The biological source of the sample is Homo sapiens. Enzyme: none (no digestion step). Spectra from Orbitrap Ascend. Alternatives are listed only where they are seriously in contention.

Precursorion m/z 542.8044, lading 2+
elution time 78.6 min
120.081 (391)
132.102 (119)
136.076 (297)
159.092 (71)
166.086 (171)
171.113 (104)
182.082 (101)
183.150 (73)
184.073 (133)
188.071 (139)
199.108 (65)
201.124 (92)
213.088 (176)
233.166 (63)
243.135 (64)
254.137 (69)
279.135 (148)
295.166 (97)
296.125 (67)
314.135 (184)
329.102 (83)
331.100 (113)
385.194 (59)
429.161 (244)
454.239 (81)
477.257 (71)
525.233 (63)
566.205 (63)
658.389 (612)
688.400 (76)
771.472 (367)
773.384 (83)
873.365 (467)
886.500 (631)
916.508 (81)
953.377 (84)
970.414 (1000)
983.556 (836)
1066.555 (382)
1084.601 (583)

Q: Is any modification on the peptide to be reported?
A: None to report.

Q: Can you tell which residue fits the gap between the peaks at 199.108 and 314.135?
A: Spacing 115.027 -> aspartate (D), residue mass 115.027.

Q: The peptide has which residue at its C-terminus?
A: L/I = leucine or isoleucine.

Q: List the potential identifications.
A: {"TPDLGERIAL": "high, 99%"}

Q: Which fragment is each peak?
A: y(1)+ at 132.102; a(2)+ at 171.113; b(2)+ at 199.108; b(3)-H2O+ at 296.125; b(3)+ at 314.135; b(7)++ at 385.194; b(9)++ at 477.257; y(6)+ at 658.389; y(7)+ at 771.472; y(8)+ at 886.500; y(9)+ at 983.556; precursor+ at 1084.601